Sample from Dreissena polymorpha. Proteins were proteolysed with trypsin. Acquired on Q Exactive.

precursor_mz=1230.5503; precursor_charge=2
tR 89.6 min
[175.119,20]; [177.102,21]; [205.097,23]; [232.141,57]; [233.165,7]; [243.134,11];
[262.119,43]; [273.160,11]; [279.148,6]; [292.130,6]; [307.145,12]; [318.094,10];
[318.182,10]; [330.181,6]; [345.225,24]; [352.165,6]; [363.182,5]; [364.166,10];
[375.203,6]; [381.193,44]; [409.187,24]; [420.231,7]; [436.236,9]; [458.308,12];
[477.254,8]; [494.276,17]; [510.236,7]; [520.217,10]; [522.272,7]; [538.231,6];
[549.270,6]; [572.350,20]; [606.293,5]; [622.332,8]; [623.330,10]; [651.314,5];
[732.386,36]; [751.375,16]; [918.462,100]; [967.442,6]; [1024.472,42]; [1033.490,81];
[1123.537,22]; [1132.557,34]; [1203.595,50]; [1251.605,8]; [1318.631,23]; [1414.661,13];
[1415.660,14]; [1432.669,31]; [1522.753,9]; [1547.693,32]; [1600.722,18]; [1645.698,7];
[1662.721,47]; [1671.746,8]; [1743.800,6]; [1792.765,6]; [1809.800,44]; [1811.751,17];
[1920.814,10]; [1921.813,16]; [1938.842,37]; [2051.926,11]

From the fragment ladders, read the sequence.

The precursor m/z of 1230.5503 at charge 2+ translates to a neutral mass of 2459.086 Da.

Beginning at water plus a proton (19.018), read the y ions from the C-terminus:
y1 175.119: +156.101 = R
y2 232.141: +57.022 = G
y3 345.225: +113.084 = L/I
y4 458.308: +113.083 = L/I
y5 572.350: +114.042 = N
y6 732.386: +160.036 = C(+57.02)
y7 918.462: +186.076 = W
y8 1033.490: +115.028 = D
y9 1132.557: +99.067 = V
y10 1203.595: +71.038 = A
y11 1318.631: +115.036 = D
y12 1432.669: +114.038 = N
y13 1547.693: +115.024 = D
y14 1662.721: +115.028 = D
y15 1809.800: +147.079 = F
y16 1938.842: +129.042 = E
y17 2051.926: +113.084 = L/I
Delta mass, final y ion to intact peptide (MH+): 408.17 = a gap (residues unknown)

Starting from a proton (1.007), the b series reads from the N-terminus:
b2 205.097: +204.090 = possibly F + G
b3 262.119: +57.022 = G
b4 409.187: +147.068 = F
b5 522.272: +113.085 = L/I
b6 651.314: +129.042 = E

Reading, N- to C-terminus: [204.090 Da]GFLEFDDNDAVDWC[+57.0215]NLLGR (unresolved stretches are given as masses). L stands for leucine or isoleucine, which have the same mass.

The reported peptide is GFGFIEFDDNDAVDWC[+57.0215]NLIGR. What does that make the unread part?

- GF: calculated 204.090, observed 204.090
Total: 2459.085 Da calculated, 2459.086 Da from the precursor.

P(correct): 0.99
Ion assignments: 175.119 y1 | 177.102 a2 | 205.097 b2 | 232.141 y2 | 243.134 int. IE | 262.119 b3 | 318.182 int. GFI | 345.225 y3 | 352.165 int. FGF | 381.193 a4 | 409.187 b4 | 458.308 y4 | 494.276 a5 | 522.272 b5 | 572.350 y5 | 651.314 b6 | 732.386 y6 | 918.462 y7 | 1033.490 y8 | 1132.557 y9 | 1203.595 y10 | 1318.631 y11 | 1414.661 y12-H2O | 1415.660 y12-H2O+i | 1432.669 y12 | 1547.693 y13 | 1645.698 y14-NH3 | 1662.721 y14 | 1792.765 y15-NH3 | 1809.800 y15 | 1920.814 y16-H2O | 1921.813 y16-NH3 | 1938.842 y16 | 2051.926 y17
Another precursor seems to contribute: SDDVTVDAGLAAKEADELFAAGEYQVGTDESVFNR (3+), giving 318.094 b3 | 622.332 y5 | 751.375 y6 | 1024.472 y9 | 1123.537 y10 | 1251.605 y11 | 1600.722 y14